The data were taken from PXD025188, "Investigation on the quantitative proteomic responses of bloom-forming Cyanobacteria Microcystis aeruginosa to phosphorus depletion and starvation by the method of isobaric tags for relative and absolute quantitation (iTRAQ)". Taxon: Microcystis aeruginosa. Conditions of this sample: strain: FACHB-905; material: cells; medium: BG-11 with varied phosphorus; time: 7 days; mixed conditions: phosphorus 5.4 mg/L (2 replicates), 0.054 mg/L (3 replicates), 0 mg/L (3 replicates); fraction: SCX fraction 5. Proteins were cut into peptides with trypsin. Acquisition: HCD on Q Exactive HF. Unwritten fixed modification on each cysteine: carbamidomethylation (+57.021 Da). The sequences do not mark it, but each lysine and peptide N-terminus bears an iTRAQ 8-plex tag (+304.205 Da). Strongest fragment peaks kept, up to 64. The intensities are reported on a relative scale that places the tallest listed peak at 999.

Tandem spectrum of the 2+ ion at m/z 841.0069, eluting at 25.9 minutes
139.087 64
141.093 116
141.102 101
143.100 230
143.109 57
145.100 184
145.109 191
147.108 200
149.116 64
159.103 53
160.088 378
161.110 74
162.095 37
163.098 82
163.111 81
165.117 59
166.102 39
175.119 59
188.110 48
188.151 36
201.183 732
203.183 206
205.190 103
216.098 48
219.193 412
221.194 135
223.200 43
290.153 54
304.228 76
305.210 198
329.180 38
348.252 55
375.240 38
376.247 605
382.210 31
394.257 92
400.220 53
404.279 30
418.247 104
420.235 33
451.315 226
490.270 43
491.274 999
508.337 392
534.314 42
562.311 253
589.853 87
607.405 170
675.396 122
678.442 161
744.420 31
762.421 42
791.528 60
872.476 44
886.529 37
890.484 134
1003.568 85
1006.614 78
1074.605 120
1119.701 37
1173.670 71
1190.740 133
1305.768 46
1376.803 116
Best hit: AN[Deamidated]AISQLAVGK
Match confidence: near certain, 99%
Molecular formula: C60[13C]14H129N19[15N]2O22; Monoisotopic mass: 1680.0031 Da; Precursor error: -2.3 ppm; Bonds covered: 10 of 10
Annotation: 216.098 [internal SQ], 305.210 [tag ion], 329.180 [internal ISQ], 348.252 [a(1)], 376.247 [b(1)], 400.220 [internal AISQ], 451.315 [y(1)], 491.274 [b(2)], 508.337 [y(2)], 534.314 [a(3)], 562.311 [b(3)], 607.405 [y(3)], 675.396 [b(4)], 678.442 [y(4)], 744.420 [b(5)-H2O], 762.421 [b(5)], 791.528 [y(5)], 872.476 [b(6)-H2O], 890.484 [b(6)], 1003.568 [b(7)], 1006.614 [y(7)], 1074.605 [b(8)], 1119.701 [y(8)], 1173.670 [b(9)], 1190.740 [y(9)], 1305.768 [y(10)]